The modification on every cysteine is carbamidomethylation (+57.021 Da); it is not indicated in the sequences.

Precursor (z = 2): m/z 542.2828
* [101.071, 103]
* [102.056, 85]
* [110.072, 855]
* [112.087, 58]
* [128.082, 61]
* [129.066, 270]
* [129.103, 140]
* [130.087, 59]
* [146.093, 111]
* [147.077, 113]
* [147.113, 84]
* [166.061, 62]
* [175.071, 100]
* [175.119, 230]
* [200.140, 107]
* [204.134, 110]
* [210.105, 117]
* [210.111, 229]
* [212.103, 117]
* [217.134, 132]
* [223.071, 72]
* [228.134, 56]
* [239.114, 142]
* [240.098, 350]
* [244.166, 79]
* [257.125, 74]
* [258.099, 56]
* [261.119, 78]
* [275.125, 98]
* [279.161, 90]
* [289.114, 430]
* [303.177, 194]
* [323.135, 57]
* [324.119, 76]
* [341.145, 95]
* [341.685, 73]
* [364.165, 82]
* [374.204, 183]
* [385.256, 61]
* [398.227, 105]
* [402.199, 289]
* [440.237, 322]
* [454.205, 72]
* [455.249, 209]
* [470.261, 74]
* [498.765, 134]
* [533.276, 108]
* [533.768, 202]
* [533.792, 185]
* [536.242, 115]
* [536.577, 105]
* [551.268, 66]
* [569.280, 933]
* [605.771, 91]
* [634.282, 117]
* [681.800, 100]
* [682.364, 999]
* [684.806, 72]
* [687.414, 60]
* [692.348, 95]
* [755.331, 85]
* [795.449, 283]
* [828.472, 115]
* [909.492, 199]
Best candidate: SSNLIQ[Deamidated]HQR (prob. 50%); alternatively SSNLIEHQR (prob. 35%); alternatively SSNLLQ[Deamidated]HQR (prob. 10%)
Precursor neutral mass: 1082.551 Da
Peak identities under the best match:
* [101.071, 103] "Q immonium"
* [102.056, 85] "n/a"
* [110.072, 855] "H immonium"
* [112.087, 58] "R-NH3 immonium"
* [128.082, 61] "n/a"
* [129.066, 270] "n/a"
* [129.103, 140] "n/a"
* [130.087, 59] "n/a"
* [146.093, 111] "n/a"
* [147.077, 113] "a2"
* [147.113, 84] "n/a"
* [166.061, 62] "n/a"
* [175.071, 100] "b2"
* [175.119, 230] "y1"
* [200.140, 107] "internal-NL-CO"
* [204.134, 110] "n/a"
* [210.105, 117] "n/a"
* [210.111, 229] "n/a"
* [212.103, 117] "n/a"
* [217.134, 132] "n/a"
* [223.071, 72] "n/a"
* [228.134, 56] "internal-NL"
* [239.114, 142] "n/a"
* [240.098, 350] "n/a"
* [244.166, 79] "n/a"
* [257.125, 74] "n/a"
* [258.099, 56] "n/a"
* [261.119, 78] "a3"
* [275.125, 98] "n/a"
* [279.161, 90] "n/a"
* [289.114, 430] "b3"
* [303.177, 194] "y2"
* [323.135, 57] "n/a"
* [324.119, 76] "n/a"
* [341.145, 95] "n/a"
* [341.685, 73] "y5^2+"
* [364.165, 82] "n/a"
* [374.204, 183] "a4"
* [385.256, 61] "n/a"
* [398.227, 105] "y6^2+"
* [402.199, 289] "b4"
* [440.237, 322] "y3"
* [454.205, 72] "n/a"
* [455.249, 209] "y7^2+"
* [470.261, 74] "internal-NLIQ[Deamidated]"
* [498.765, 134] "y8^2+"
* [533.276, 108] "parent-H2O^2+"
* [533.768, 202] "parent-NH3^2+"
* [533.792, 185] "n/a"
* [536.242, 115] "n/a"
* [536.577, 105] "n/a"
* [551.268, 66] "y4-H2O"
* [569.280, 933] "y4"
* [605.771, 91] "n/a"
* [634.282, 117] "n/a"
* [681.800, 100] "n/a"
* [682.364, 999] "y5"
* [684.806, 72] "n/a"
* [687.414, 60] "n/a"
* [692.348, 95] "n/a"
* [755.331, 85] "n/a"
* [795.449, 283] "y6"
* [828.472, 115] "n/a"
* [909.492, 199] "y7"

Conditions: The sample material stems from Homo sapiens. The sample: strain: U2OS; material: cells; method: Q Exactive HF; fraction: F2. For these spectra the fragmentation method was HCD.